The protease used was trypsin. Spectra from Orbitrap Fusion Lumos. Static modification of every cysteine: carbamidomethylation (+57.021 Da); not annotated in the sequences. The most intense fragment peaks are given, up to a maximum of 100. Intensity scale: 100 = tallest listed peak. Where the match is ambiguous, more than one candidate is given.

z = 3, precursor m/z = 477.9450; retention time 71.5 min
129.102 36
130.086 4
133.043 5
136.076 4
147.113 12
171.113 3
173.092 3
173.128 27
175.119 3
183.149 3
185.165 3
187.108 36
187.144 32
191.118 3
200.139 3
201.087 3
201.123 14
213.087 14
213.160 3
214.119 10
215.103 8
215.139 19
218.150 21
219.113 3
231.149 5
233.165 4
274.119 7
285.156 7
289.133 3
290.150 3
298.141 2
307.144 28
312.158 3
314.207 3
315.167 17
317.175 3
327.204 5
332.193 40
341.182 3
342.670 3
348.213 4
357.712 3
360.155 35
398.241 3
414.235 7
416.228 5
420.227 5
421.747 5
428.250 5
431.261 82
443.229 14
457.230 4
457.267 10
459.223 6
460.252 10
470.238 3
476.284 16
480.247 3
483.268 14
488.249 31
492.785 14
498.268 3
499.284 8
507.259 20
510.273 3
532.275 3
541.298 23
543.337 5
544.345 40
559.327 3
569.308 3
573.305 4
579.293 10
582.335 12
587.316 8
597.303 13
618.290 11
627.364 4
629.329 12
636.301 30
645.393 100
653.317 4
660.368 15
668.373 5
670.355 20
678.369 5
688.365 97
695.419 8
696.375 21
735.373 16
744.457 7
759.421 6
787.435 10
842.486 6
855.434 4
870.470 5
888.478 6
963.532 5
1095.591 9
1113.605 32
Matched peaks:
* 645.393 = y6
* 688.365 = b6
* 431.261 = y4
* 332.193 = y3
* 544.345 = y5
* 129.102 = y1-H2O
* 360.155 = int(PDF)
* 187.144 = int(TI-CO)
* 488.249 = int(KPDF)
* 173.128 = a2
* 541.298 = b5
* 218.150 = y2
* 670.355 = b6-H2O
* 215.139 = int(TI)
* 315.167 = y3-NH3
* 660.368 = a6
* 201.123 = b2
* 213.087 = int(PD)
* 147.113 = y1
* 787.435 = b7
* 214.119 = int(VN)
* 285.156 = int(VNA)
* 744.457 = y7
* 414.235 = y4-NH3
* 459.223 = int(PDFV)
* 888.478 = b8
* 870.470 = b8-H2O
* 327.204 = int(IVN)
* 428.250 = int(TIVN)
* 130.086 = y1-NH3
* 185.165 = int(IV-CO)
* 314.207 = int(VTI)
* 200.139 = y2-H2O
* 341.182 = int(KPD)
* 213.160 = int(IV)
* 398.241 = int(IVNA)
Ranked matches:
1. SLKPDFVTIVNAK, 0.99
Mods: none | Molecular formula: C66H110N16O19 | Calculated monoisotopic mass: 1430.8133 Da | Error: -0.1 ppm | Cleavages seen: 9 of 12 | Measured neutral mass: 1430.813 Da | Specificity: one end was not made by the enzyme | Order taken from the database: S1-L2, K3-D5